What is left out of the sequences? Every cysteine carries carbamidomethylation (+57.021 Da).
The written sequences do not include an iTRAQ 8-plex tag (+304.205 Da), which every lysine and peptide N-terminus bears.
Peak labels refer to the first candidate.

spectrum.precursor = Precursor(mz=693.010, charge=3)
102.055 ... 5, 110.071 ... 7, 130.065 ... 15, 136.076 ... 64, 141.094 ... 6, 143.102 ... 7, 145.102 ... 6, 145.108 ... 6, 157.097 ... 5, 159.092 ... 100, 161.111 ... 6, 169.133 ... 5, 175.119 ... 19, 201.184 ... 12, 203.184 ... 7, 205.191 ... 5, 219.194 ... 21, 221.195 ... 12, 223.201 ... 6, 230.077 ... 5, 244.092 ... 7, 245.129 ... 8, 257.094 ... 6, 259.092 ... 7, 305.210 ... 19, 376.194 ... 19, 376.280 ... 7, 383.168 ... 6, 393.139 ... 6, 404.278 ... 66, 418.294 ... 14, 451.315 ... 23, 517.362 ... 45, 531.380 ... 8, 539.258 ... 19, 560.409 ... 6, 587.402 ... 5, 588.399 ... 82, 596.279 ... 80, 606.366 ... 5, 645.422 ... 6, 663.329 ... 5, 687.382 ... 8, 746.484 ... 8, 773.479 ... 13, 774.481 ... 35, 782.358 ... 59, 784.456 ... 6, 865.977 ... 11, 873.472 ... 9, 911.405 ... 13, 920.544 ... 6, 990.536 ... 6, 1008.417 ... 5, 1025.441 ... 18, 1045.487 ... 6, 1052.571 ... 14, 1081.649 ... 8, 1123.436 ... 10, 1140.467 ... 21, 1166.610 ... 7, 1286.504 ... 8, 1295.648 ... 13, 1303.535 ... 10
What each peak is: 175.119 = y1 +R | 376.194 = y3 +SN | 539.258 = y4 +Y | 596.279 = y5 +G | 782.358 = y6 +W | 911.405 = y7 +E | 1025.441 = y8 +N | 1140.467 = y9 +D | 1303.535 = y10 +Y | 404.278 = b1 +V | 517.362 = b2 +I | 588.399 = b3 +A | 774.481 = b4 +W | 1052.571 = b6 +YD | 1166.610 = b7 +N | 1295.648 = b8 +E | 383.168 = y6-NH3^2 | 1008.417 = y8-NH3 | 1123.436 = y9-NH3 | 1286.504 = y10-NH3 | 560.409 = a3 | 746.484 = a4 | 230.077 = internal-DN | 244.092 = internal-NE | 393.139 = internal-YDN | 102.055 = immonium E | 136.076 = immonium Y | 159.092 = immonium W | 305.210 = whole tag
Best candidate: VIAWYDNEWGYSNR (prob. 99%)
PTMs: only the fixed ones; Matched intensity: 72%; Backbone bonds with an ion: 12 of 13; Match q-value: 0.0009; Source protein: Glyceraldehyde-3-phosphate dehydrogenase (GapC2, Q9M7R3); Protein positions: 310-323

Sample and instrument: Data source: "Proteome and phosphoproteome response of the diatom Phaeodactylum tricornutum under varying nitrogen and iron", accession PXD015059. The sample under study is from Phaeodactylum tricornutum. The diatom Phaeodactylum tricornutum was grown under varying iron levels over a diel cycle, or under short-term nitrogen changes with different nitrogen sources. The proteome and phosphoproteome were profiled with iTRAQ labelling to find phosphorylation changes tied to nutrient status. The digesting enzyme was trypsin. Acquired on LTQ Orbitrap Velos.